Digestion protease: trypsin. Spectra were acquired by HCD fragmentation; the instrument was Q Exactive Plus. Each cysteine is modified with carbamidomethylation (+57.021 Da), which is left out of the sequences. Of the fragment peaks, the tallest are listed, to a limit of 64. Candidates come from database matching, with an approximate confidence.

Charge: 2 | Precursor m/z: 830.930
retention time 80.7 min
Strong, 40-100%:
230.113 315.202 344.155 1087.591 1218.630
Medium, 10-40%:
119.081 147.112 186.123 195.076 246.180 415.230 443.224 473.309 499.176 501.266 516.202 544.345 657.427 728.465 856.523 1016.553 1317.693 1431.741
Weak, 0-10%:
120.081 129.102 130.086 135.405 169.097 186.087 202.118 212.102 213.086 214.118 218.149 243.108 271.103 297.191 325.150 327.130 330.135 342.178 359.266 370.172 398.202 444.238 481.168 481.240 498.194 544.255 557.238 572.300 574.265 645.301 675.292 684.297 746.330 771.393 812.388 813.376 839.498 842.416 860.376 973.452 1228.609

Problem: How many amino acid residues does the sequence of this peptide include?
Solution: 15 residues.

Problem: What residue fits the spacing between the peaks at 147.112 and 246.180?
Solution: A residue mass of 99.068, that of valine (V), matches the observed gap of 99.068.

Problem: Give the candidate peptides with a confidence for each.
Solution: TQNVMACQALANIVK
Probability: 0.99
Alternatives: none

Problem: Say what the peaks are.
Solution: 129.102 y1-H2O, 130.086 y1-NH3, 147.112 y1, 186.087 int(AN), 186.123 int(NV-CO), 202.118 a2, 212.102 b2-H2O, 213.086 b2-NH3, 214.118 int(NV), 230.113 b2, 243.108 int(QN), 246.180 y2, 327.130 b3-NH3, 342.178 int(QNV), 344.155 b3, 359.266 y3, 415.230 a4, 443.224 b4, 473.309 y4, 544.345 y5, 557.238 b5-NH3, 574.265 b5, 645.301 b6, 657.427 y6, 728.465 y7, 839.498 y8-NH3, 856.523 y8, 1016.553 y9, 1087.591 y10, 1218.630 y11, 1317.693 y12, 1431.741 y13

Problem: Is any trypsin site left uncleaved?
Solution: No.

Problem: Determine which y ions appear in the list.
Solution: y1, y2, y3, y4, y5, y6, y7, y8, y9, y10, y11, y12 and y13.